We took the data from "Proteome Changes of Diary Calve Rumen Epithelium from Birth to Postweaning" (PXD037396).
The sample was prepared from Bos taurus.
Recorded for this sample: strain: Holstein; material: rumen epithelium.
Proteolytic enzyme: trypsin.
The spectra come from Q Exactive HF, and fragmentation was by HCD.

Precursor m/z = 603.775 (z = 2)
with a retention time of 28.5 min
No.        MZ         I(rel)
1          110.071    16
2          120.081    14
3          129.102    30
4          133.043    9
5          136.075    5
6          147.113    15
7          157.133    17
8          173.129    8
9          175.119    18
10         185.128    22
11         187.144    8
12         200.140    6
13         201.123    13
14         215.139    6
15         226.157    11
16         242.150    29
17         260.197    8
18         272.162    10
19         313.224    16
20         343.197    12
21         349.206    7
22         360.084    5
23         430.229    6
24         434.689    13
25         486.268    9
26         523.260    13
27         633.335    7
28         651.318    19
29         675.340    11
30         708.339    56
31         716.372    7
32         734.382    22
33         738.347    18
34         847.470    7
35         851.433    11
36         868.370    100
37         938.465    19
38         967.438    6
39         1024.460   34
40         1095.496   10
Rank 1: C(+39.99)SEITFHTTK
Confidence in the match: 0.70
Next best: none close
Peak annotations:
immonium H	110.071
immonium F	120.081
y1-H2O	129.102
y1	147.113
y3	349.206
b3	360.084
y4	486.268
y9-H2O^2	523.260
y5	633.335
y6-H2O	716.372
y6	734.382
y7	847.470